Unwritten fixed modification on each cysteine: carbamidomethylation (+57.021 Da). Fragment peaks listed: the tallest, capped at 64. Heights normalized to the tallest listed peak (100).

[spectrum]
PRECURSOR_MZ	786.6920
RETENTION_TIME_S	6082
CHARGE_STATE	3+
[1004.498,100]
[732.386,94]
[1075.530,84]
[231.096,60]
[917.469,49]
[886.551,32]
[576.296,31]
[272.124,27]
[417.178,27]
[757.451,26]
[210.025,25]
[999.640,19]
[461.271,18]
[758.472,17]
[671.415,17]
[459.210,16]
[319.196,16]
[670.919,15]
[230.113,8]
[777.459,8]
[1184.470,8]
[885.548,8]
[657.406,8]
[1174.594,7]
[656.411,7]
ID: EAAYMTQCTQVASGQGVDAATAK
Assignment confidence: 0.90
Elemental formula: C96H156N28O37S2
Monoisotopic mass: 2357.0628 Da
Precursor error: -3.6 ppm
Backbone bonds with an ion: 9 of 22
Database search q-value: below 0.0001
Protein's organism: Pseudomonas putida
Marked peaks:
230.113  int TQ
272.124  b3
319.196  y3
417.178  b4-H2O
461.271  y5
576.296  y6
732.386  y8
917.469  y10
1004.498  y11
1075.530  y12
1174.594  y13
1184.470  b10
Probable second peptide in the scan: TEVELLKTPNLGKK (2+), giving b2 231.096, b4 459.210, y6 656.411, y7 757.451, y8 885.548

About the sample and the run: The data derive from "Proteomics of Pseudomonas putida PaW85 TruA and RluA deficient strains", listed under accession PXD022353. Sampled organism(s): Pseudomonas putida KT2440. Recorded for this sample: strain: PaW85 (KT2440 isogenic); material: whole cells; genotype: wild type; medium: M9 glucose + casamino acids; time: mid-log phase. Cleaved with trypsin. MS/MS acquired on LTQ Orbitrap XL.